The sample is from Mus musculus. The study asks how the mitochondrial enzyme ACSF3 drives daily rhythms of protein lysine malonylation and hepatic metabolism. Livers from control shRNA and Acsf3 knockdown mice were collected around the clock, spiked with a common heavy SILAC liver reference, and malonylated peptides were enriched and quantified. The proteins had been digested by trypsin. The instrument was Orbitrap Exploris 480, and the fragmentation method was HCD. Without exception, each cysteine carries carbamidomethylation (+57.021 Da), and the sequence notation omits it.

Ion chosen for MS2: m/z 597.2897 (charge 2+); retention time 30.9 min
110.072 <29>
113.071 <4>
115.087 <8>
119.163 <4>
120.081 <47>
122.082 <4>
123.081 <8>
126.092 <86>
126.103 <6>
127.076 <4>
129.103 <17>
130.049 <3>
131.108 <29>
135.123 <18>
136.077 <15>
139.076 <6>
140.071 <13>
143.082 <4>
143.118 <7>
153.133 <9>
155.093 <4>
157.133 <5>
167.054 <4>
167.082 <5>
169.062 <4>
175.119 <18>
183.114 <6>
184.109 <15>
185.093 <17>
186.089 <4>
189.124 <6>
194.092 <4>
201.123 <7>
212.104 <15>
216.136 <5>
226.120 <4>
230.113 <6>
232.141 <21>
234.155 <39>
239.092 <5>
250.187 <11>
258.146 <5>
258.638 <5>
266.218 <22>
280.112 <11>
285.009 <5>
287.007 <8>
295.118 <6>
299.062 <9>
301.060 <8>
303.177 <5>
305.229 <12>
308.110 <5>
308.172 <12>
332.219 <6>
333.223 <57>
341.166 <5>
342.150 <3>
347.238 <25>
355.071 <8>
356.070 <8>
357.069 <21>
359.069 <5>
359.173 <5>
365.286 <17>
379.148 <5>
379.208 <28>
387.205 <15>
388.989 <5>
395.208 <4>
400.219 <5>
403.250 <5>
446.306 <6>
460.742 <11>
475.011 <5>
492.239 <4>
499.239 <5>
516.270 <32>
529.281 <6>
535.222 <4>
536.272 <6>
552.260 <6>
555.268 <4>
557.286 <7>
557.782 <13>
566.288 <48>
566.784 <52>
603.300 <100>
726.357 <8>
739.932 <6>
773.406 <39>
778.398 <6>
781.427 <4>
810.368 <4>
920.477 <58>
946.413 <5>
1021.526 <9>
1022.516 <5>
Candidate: QTFK[Malonyl]SHFGR (prob. 0.99)
Precursor mass error: +1.9 ppm
Intensity explained: 24%
Bond coverage: 6 of 8
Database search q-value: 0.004
Precursor neutral mass: 1192.565 Da
Residues the ladder does not order: Q1-T2, F3-K4
Labelled peaks:
* 175.119 = y1 +R
* 232.141 = y2 +G
* 379.208 = y3 +F
* 516.270 = y4 +H
* 258.638 = y4²⁺
* 603.300 = y5 +S
* 230.113 = b2 +QT
* 499.239 = y4-NH3
* 212.104 = b2-H2O
* 359.173 = b3-H2O
* 110.072 = immonium H
* 120.081 = immonium F